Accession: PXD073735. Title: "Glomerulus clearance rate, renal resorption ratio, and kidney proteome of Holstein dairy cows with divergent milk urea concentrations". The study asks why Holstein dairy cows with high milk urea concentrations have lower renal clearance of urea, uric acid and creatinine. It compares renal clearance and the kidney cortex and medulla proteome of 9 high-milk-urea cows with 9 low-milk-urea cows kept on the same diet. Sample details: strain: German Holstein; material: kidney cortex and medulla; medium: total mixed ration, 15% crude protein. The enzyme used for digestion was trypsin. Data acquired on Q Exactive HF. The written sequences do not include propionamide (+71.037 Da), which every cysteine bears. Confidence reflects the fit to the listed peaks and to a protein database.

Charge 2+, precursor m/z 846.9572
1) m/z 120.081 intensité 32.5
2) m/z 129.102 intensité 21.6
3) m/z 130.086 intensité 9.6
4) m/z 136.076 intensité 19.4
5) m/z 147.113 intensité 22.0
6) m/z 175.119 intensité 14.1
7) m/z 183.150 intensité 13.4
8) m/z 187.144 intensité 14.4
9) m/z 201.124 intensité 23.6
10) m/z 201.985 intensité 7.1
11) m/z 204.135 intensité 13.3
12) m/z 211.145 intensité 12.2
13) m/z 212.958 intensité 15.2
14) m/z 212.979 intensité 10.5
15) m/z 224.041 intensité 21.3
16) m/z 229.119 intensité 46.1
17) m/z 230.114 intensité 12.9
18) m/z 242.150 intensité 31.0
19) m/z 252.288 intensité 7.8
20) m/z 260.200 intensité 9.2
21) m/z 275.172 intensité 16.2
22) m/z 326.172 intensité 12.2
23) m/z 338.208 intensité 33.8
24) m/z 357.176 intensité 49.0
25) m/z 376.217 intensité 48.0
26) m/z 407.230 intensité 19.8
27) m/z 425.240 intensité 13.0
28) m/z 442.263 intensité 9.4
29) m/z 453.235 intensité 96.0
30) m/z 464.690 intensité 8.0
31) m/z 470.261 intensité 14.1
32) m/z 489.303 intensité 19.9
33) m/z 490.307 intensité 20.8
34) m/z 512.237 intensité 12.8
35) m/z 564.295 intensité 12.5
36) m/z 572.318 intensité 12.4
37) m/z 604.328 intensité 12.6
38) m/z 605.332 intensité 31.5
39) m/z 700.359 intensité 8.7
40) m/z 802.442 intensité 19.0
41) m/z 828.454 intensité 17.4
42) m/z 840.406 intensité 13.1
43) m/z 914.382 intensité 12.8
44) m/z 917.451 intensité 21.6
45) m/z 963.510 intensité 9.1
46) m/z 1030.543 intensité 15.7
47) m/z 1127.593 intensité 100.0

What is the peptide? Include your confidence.
(-17.03)-QLLDLPLDADLENLK, probability 0.99

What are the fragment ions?
y1-H2O	129.102
y1-NH3	130.086
y1	147.113
y2	260.200
int(DLP)	326.172
b3	338.208
int(LEN)	357.176
a4	425.240
b4	453.235
int(LENL)	470.261
int(PLDAD)	512.237
y10++	564.295
y7	802.442
y8	917.451
y9	1030.543
y10	1127.593